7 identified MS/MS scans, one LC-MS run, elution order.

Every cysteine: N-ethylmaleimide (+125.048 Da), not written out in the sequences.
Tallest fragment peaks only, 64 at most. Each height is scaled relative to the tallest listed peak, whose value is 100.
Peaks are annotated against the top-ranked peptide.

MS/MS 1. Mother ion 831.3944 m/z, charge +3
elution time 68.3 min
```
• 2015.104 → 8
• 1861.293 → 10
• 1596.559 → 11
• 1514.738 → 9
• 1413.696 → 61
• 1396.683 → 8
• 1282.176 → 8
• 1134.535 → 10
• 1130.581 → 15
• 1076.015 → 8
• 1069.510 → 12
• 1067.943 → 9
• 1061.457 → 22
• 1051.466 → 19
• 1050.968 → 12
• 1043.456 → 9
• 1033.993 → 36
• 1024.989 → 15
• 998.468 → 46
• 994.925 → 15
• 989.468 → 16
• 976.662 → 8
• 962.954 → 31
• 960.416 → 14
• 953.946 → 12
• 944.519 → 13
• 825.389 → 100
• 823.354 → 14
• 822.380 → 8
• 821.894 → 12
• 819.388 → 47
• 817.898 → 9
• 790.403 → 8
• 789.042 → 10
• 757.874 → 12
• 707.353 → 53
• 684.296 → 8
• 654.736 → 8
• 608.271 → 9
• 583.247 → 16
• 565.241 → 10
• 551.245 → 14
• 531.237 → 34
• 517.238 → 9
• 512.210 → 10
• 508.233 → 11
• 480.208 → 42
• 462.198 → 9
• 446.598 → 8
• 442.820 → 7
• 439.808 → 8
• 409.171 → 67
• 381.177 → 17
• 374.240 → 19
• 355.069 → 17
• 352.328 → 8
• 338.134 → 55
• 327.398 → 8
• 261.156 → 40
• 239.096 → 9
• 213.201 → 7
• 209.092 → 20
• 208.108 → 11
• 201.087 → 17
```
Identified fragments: 201.09 -> EA internal, 208.11 -> b2-H2O, 209.09 -> b2-NH3, 261.16 -> y2, 338.13 -> b3-NH3, 374.24 -> y3, 409.17 -> b4-NH3, 480.21 -> b5-NH3, 531.24 -> b11-H2O^2+, 551.25 -> b6-NH3, 608.27 -> b7-NH3, 707.35 -> y13^2+, 757.87 -> y14^2+, 817.90 -> y15-NH3^2+, 823.35 -> b9-H2O, 825.39 -> parent-H2O^3+, 944.52 -> y8, 953.95 -> y18-H2O^2+, 960.42 -> b10-H2O, 962.95 -> y18^2+, 989.47 -> y19-H2O^2+, 994.93 -> b20-NH3^2+, 998.47 -> y19^2+, 1024.99 -> y20-H2O^2+, 1033.99 -> y20^2+, 1050.97 -> b21-H2O^2+, 1051.47 -> b21-NH3^2+, 1061.46 -> b11-H2O, 1069.51 -> y21^2+, 1130.58 -> y10, 1396.68 -> y13-NH3, 1413.70 -> y13, 1514.74 -> y14
Sequence: QPEAAAGSEHTPGEGENSQQIINK
ID confidence: fairly confident, 90%
Source protein: RE72291p (GM130, Q8IGK8)
Neutral mass: 2491.161 Da

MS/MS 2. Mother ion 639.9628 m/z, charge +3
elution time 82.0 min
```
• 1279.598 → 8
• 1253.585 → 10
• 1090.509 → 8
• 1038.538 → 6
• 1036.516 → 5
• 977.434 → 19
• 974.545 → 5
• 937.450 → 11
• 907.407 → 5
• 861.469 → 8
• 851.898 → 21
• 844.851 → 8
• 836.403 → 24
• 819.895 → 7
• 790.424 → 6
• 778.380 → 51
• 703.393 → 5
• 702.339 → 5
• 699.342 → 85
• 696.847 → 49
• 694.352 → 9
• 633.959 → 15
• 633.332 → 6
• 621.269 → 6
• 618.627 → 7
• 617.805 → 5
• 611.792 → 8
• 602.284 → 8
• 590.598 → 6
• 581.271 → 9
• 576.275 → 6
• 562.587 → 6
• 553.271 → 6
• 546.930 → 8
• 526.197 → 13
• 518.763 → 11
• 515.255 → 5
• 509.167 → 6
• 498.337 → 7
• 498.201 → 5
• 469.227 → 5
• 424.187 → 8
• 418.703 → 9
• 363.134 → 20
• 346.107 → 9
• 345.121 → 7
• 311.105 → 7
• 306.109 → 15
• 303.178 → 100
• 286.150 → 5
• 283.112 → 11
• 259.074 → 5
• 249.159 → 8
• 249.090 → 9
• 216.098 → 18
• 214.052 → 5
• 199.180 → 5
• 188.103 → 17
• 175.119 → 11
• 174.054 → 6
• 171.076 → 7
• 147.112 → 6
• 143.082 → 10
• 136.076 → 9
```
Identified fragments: 136.08 -> imm. Y, 175.12 -> y1, 188.10 -> a2, 216.10 -> b2, 249.09 -> TM(+15.99) internal, 283.11 -> M(+15.99)Y-CO internal, 286.15 -> y2-NH3, 303.18 -> y2, 311.11 -> M(+15.99)Y internal, 345.12 -> b3-H2O, 346.11 -> b3-NH3, 363.13 -> b3, 418.70 -> y7^2+, 424.19 -> M(+15.99)YI internal, 469.23 -> y8^2+, 498.20 -> a4, 509.17 -> b4-NH3, 515.26 -> y4, 518.76 -> y9^2+, 526.20 -> b4, 576.28 -> y10^2+, 602.28 -> y5, 611.79 -> y11^2+, 618.63 -> parent-CH4SO^3+, 621.27 -> b5-H2O, 633.96 -> parent-H2O^3+, 696.85 -> y13^2+, 699.34 -> y6, 778.38 -> y14^2+, 819.90 -> y15-CH4SO^2+, 836.40 -> y7, 851.90 -> y15^2+, 937.45 -> y8, 1036.52 -> y9, 1279.60 -> y12
Sequence: NTM(+15.99)YIGADVTHPSPDQR
ID confidence: confident, 99%
Neutral mass: 1916.867 Da

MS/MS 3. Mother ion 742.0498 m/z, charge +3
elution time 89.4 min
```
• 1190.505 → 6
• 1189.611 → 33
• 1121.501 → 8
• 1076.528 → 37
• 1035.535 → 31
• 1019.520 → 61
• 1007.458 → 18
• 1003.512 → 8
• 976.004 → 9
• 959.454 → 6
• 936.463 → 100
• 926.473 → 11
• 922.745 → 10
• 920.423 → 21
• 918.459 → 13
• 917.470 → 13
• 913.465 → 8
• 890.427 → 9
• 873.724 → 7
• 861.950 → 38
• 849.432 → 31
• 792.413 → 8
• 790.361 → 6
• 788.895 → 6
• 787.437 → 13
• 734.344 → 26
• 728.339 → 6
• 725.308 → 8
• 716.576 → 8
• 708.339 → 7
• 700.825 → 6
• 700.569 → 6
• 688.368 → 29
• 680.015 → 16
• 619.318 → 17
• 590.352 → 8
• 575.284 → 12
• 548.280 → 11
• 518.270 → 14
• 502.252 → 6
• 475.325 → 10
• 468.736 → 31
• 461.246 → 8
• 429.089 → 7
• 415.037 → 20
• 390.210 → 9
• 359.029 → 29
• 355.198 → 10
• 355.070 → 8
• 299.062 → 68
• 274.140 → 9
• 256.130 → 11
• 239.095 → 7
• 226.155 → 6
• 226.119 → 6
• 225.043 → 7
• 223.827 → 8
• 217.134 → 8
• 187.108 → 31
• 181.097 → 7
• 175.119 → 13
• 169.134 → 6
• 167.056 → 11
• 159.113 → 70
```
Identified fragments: 159.11 -> a2, 187.11 -> b2, 226.16 -> PK internal, 256.13 -> b3-H2O, 274.14 -> b3, 355.20 -> b4-H2O, 468.74 -> y9^2+, 475.33 -> y4, 502.25 -> b5, 518.27 -> y10^2+, 575.28 -> PKGEY internal, 590.35 -> y5, 680.02 -> y19^3+, 688.37 -> PKGEYL internal, 792.41 -> y7, 849.43 -> y8, 861.95 -> y16^2+, 913.47 -> b9, 917.47 -> y17-H2O^2+, 918.46 -> y9-H2O, 926.47 -> y17^2+, 936.46 -> y9, 976.00 -> y18^2+, 1019.52 -> y19^2+, 1035.54 -> y10, 1076.53 -> b10, 1189.61 -> b11
Sequence: SVSVEPKGEYLVSGSDDKTVK
ID confidence: confident, 99%
Source protein: Ribosome biogenesis protein BOP1 homolog (CG5033, Q7K0Y1)
Neutral mass: 2223.128 Da

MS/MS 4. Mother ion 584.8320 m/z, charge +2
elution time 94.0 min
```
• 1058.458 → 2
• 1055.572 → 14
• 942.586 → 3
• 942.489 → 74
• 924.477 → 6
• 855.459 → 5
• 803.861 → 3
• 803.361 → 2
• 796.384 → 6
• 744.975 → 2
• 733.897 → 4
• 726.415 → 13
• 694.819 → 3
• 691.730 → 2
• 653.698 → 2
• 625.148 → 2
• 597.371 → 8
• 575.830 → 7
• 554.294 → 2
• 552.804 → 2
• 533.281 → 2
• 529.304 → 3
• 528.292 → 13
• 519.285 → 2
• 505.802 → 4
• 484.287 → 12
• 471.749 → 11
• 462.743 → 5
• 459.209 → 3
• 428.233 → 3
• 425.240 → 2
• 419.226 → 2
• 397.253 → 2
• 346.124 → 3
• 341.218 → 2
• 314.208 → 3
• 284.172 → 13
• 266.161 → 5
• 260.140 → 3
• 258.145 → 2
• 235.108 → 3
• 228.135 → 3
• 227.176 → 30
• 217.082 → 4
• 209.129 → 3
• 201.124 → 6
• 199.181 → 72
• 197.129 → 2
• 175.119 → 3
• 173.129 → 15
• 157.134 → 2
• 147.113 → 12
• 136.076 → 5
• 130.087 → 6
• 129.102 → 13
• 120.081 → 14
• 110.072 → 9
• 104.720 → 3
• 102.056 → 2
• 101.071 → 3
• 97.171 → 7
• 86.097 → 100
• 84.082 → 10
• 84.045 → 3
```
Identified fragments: 84.05 -> imm. E-H2O, 84.08 -> imm. K-NH3, 86.10 -> imm. L/I, 102.06 -> imm. E, 110.07 -> imm. H, 129.10 -> y1-H2O, 130.09 -> y1-NH3, 147.11 -> y1, 173.13 -> LS-CO internal, 199.18 -> a2, 201.12 -> LS internal, 217.08 -> SE internal, 227.18 -> b2, 266.16 -> y2-H2O, 284.17 -> y2, 314.21 -> b3, 346.12 -> SEE internal, 397.25 -> y3, 419.23 -> y7-H2O^2+, 425.24 -> b4-H2O, 428.23 -> y7^2+, 459.21 -> LSEE internal, 462.74 -> y8-H2O^2+, 471.75 -> y8^2+, 484.29 -> y4, 519.29 -> y9-H2O^2+, 528.29 -> y9^2+, 575.83 -> parent-H2O^2+, 597.37 -> y5, 726.42 -> y6, 855.46 -> y7, 924.48 -> y8-H2O, 942.49 -> y8, 1055.57 -> y9
Sequence: ILSEEISLHK
ID confidence: confident, 99%
Source protein: GH07226p (Dmel\CG3907, Q6IDE2)
Neutral mass: 1167.649 Da

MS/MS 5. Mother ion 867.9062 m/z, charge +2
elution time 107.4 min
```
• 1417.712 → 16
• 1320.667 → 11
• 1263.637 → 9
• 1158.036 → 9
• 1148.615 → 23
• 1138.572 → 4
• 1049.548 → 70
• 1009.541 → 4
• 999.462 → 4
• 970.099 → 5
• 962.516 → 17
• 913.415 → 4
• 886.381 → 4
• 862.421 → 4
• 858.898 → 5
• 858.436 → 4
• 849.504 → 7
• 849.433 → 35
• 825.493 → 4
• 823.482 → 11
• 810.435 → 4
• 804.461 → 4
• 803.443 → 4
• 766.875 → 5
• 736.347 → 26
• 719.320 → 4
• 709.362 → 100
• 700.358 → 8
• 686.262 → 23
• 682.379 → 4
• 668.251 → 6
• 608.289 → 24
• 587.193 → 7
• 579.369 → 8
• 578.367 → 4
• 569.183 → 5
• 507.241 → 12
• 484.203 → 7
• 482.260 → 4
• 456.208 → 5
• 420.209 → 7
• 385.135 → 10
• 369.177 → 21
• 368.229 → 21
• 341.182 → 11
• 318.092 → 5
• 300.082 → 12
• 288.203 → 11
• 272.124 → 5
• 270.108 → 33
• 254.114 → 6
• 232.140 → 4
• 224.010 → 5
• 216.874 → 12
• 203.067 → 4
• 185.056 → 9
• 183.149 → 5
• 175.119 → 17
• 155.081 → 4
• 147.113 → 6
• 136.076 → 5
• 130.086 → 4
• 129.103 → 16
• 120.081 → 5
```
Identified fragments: 129.10 -> y1-H2O, 130.09 -> y1-NH3, 147.11 -> y1, 155.08 -> PG internal, 185.06 -> b2-H2O, 203.07 -> b2, 270.11 -> DPG internal, 272.12 -> GDV internal, 300.08 -> b3-H2O, 318.09 -> b3, 369.18 -> PGDV internal, 385.14 -> DPGD internal, 420.21 -> y4, 456.21 -> PGDVS internal, 507.24 -> y5, 569.18 -> b6-H2O, 587.19 -> b6, 608.29 -> y6, 668.25 -> b7-H2O, 686.26 -> b7, 700.36 -> y14-H2O^2+, 709.36 -> y14^2+, 719.32 -> y7-NH3, 736.35 -> y7, 766.88 -> y15^2+, 849.43 -> y8, 858.90 -> parent-H2O^2+, 886.38 -> b9, 962.52 -> y9, 999.46 -> b10, 1049.55 -> y10, 1148.62 -> y11, 1263.64 -> y12, 1320.67 -> y13, 1417.71 -> y14
Sequence: DSDPGDVSLLQTSGSEK
ID confidence: confident, 99%
Source protein: Protein lava lamp (lva, Q8MSS1)
Neutral mass: 1733.798 Da

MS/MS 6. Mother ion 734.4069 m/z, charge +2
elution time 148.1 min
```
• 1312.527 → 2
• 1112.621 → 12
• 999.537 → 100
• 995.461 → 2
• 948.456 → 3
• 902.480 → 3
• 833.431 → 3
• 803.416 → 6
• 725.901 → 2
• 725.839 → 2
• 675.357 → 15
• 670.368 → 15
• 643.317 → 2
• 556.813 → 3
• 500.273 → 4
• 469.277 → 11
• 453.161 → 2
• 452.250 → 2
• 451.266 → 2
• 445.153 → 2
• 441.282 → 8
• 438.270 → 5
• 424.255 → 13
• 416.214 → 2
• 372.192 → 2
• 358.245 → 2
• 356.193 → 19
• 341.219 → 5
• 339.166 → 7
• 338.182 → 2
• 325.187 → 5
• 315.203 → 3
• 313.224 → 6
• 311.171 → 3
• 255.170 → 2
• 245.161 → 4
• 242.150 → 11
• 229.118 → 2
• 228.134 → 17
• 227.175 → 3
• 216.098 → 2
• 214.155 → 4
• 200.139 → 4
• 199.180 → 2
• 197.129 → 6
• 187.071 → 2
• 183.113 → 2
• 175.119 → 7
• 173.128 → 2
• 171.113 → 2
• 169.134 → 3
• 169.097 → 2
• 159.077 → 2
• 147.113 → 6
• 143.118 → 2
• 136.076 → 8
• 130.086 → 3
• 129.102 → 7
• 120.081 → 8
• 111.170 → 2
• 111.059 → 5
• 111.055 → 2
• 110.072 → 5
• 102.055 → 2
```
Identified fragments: 120.08 -> imm. F, 143.12 -> GI-CO internal, 169.13 -> PV-CO internal, 171.11 -> GI internal, 175.12 -> y1, 197.13 -> PV internal, 200.14 -> a3, 214.16 -> IQ-CO internal, 228.13 -> b3, 242.15 -> IQ internal, 325.19 -> PVQ internal, 338.18 -> b4-H2O, 339.17 -> b4-NH3, 356.19 -> b4, 438.27 -> QLPV internal, 441.28 -> a5, 451.27 -> b5-H2O, 452.25 -> b5-NH3, 469.28 -> b5, 500.27 -> y9^2+, 556.81 -> y10^2+, 675.36 -> y6, 725.90 -> parent-NH3^2+, 803.42 -> y7, 902.48 -> y8, 999.54 -> y9, 1112.62 -> y10
Sequence: GGIQLPVQPQAGFR
ID confidence: confident, 99%
Neutral mass: 1466.799 Da

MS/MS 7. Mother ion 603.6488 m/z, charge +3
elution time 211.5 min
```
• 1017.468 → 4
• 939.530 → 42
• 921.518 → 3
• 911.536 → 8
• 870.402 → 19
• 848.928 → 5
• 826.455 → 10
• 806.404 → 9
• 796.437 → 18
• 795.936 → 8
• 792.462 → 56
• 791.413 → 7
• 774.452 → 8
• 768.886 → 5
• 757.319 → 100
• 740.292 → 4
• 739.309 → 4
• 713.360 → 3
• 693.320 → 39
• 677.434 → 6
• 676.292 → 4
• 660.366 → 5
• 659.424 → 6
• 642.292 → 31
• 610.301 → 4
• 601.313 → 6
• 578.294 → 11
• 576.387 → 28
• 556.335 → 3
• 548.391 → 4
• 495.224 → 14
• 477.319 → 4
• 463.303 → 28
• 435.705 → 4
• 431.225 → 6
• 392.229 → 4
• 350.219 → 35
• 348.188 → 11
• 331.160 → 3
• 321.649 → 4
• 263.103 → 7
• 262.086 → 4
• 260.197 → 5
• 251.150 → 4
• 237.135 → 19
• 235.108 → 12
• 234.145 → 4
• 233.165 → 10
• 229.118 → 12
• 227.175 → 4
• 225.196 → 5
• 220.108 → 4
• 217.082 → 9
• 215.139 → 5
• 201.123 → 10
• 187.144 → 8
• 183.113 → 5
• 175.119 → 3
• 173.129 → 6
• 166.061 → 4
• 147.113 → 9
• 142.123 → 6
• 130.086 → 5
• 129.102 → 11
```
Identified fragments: 129.10 -> y1-H2O, 130.09 -> y1-NH3, 147.11 -> y1, 187.14 -> IT-CO internal, 201.12 -> ID-CO internal, 215.14 -> IT internal, 217.08 -> TD internal, 227.18 -> LL internal, 229.12 -> ID internal, 234.15 -> y2, 235.11 -> DF-CO internal, 237.14 -> b2, 251.15 -> HL internal, 262.09 -> M(+15.99)N internal, 263.10 -> DF internal, 321.65 -> y5^2+, 331.16 -> y3-NH3, 348.19 -> y3, 350.22 -> b3, 431.23 -> y4-CH4SO, 435.71 -> y7^2+, 463.30 -> b4, 477.32 -> HLLI internal, 495.22 -> y4, 548.39 -> a5, 576.39 -> b5, 578.29 -> y5-CH4SO, 642.29 -> y5, 659.42 -> b6-H2O, 677.43 -> b6, 693.32 -> y6-CH4SO, 739.31 -> y6-H2O, 740.29 -> y6-NH3, 757.32 -> y6, 774.45 -> b7-H2O, 792.46 -> b7, 806.40 -> y7-CH4SO, 870.40 -> y7, 911.54 -> a8, 921.52 -> b8-H2O, 939.53 -> b8, 1017.47 -> y8
Sequence: VHLLITDFIDFM(+15.99)NSK
ID confidence: confident, 99%
Source protein: Nuclear pore complex protein Nup205 (Nup205, Q8IQV9)
Neutral mass: 1807.925 Da

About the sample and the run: This one is from Drosophila melanogaster. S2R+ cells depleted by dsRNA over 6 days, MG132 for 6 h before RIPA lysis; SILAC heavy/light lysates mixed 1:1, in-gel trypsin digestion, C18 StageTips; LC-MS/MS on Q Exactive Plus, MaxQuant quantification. Recorded for this sample: strain: S2R+; material: cells; genotype: control knockdown (lacZ dsRNA). Digestion enzyme: trypsin. The instrument in this experiment was Q Exactive Plus; ions were fragmented by HCD.